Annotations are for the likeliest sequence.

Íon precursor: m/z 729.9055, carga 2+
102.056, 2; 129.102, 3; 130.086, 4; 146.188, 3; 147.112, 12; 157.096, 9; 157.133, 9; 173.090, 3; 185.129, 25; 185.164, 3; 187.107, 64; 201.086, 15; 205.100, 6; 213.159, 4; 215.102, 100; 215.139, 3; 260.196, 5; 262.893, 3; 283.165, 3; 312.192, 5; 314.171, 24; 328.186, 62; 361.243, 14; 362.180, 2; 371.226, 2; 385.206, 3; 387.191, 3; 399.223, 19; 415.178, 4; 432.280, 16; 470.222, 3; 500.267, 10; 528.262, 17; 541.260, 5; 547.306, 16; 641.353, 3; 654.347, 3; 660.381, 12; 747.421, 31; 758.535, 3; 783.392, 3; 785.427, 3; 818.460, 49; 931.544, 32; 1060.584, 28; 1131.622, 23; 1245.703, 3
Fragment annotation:
- y6, 818.460
- y7 +L, 931.544
- y8 +E, 1060.584
- y9 +A, 1131.622
- b2 +DV, 215.102
- b3 +L, 328.186
- b4 +A, 399.223
- b5 +E, 528.262
- b6 +L, 641.353
- a2, 187.107
- a4, 371.226
- a5, 500.267
- internal LA-CO, 157.133
- internal AE-CO, 173.090
- internal LA, 185.129
- internal VL-CO, 185.164
- internal AE, 201.086
- internal VL, 213.159
- internal LAE, 314.171
- immonium E, 102.056
Putative peptide: DVLAELIQKMWI
Match probability: 0.85
Other candidates: something unlisted (confidence 0.15)
Calculated mass: 1457.7952 Da; Mass error: +0.8 ppm; Matched intensity: 73%; Precursor neutral mass: 1457.796 Da; Termini: one end was not made by the enzyme; Order not shown by the fragments: D1-V2, I7-I12

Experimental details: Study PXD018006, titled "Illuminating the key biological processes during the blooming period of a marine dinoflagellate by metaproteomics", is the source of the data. The sample under study is from Prorocentrum donghaiense. Recorded for this sample: material: cells (field phytoplankton); setting: coastal sea, dinoflagellate bloom area; extract: tryptic peptides, high-pH reversed-phase fraction. Peptides were produced with trypsin as the protease. Instrument = Q Exactive HF; fragmentation = HCD.